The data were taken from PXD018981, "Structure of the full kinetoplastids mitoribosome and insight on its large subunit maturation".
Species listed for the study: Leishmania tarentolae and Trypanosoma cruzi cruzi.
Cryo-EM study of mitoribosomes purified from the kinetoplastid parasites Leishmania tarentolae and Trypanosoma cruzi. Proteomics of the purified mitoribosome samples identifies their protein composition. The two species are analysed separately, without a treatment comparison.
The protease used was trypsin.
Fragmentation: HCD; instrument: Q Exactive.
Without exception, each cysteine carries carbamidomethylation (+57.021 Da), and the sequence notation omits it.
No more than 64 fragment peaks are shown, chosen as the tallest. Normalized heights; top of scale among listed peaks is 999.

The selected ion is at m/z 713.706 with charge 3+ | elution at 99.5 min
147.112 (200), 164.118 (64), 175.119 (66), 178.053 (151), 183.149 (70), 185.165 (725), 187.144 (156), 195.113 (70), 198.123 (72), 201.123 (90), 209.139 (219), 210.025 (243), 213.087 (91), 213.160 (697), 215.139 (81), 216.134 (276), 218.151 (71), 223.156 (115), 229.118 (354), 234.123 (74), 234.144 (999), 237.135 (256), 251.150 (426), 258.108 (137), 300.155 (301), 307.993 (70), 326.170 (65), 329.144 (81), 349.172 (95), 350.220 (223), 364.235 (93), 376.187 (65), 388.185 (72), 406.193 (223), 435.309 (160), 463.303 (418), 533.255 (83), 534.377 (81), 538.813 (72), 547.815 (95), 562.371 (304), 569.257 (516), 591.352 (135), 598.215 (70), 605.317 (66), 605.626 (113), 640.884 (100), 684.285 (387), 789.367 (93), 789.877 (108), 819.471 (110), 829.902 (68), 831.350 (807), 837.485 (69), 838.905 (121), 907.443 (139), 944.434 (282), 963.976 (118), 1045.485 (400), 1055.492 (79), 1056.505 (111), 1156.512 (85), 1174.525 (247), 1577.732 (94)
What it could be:
#1 VLLHVSTSKETLFDYGDSK (prob. 99%)
Mods: none
Calculated monoisotopic mass: 2138.0895 Da
Backbone bonds with an ion: 14 of 18
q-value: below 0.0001
Measured neutral mass: 2138.096 Da
Marked peaks:
- 147.112: y1
- 234.144: y2
- 349.172: y3
- 406.193: y4
- 569.257: y5
- 684.285: y6
- 831.350: y7
- 944.434: y8
- 1045.485: y9
- 1174.525: y10
- 1577.732: y14
- 789.367: y14++
- 838.905: y15++
- 963.976: y17++
- 213.160: b2
- 463.303: b4
- 562.371: b5
- 837.485: b8
- 547.815: b10++
- 216.134: y2-H2O
- 388.185: y4-H2O
- 1156.512: y10-H2O
- 829.902: y15-H2O++
- 819.471: b8-H2O
- 538.813: b10-H2O++
- 185.165: a2
- 435.309: a4
- 534.377: a5
- 187.144: TL-CO internal
- 209.139: HV-CO internal
- 215.139: TL internal
- 223.156: LH-CO internal
- 237.135: HV internal
- 251.150: LH internal
- 350.220: LHV internal
- 364.235: LLH internal
- 376.187: LFD internal